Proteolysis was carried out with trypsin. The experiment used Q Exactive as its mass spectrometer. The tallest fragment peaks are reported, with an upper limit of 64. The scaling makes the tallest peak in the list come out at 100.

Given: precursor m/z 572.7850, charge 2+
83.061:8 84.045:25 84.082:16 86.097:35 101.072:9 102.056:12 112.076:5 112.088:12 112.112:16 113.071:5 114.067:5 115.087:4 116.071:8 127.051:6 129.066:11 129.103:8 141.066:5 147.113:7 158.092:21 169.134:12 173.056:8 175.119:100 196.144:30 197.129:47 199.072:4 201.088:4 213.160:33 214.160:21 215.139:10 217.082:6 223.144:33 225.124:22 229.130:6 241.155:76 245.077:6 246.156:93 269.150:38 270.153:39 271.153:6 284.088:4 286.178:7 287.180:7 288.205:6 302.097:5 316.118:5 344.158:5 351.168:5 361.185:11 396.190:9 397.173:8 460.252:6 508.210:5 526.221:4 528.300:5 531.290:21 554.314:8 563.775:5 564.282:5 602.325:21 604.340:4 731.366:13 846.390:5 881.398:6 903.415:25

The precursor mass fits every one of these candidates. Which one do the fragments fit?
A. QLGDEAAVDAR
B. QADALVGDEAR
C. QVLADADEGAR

A
b and y ions matched: 9 for A, 2 for B and 2 for C.

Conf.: 0.99
Peaks accounted for:
* 84.045 = Imm-E-H2O
* 86.097 = Imm-L/I
* 101.072 = a(1)
* 102.056 = Imm-E
* 112.088 = Imm-R-NH3
* 158.092 = y(1)-NH3
* 173.056 = internal GD
* 175.119 = y(1)
* 201.088 = internal EA
* 217.082 = internal DE-CO
* 225.124 = b(2)-NH3
* 229.130 = y(2)-NH3
* 245.077 = internal DE
* 246.156 = y(2)
* 284.088 = internal GDE-H2O
* 302.097 = internal GDE
* 344.158 = y(3)-NH3
* 361.185 = y(3)
* 396.190 = b(4)-H2O
* 397.173 = b(4)-NH3
* 460.252 = y(4)
* 526.221 = b(5)-NH3
* 531.290 = y(5)
* 563.775 = p-H2O(2+)
* 602.325 = y(6)
* 731.366 = y(7)
* 846.390 = y(8)
* 881.398 = b(9)-H2O
* 903.415 = y(9)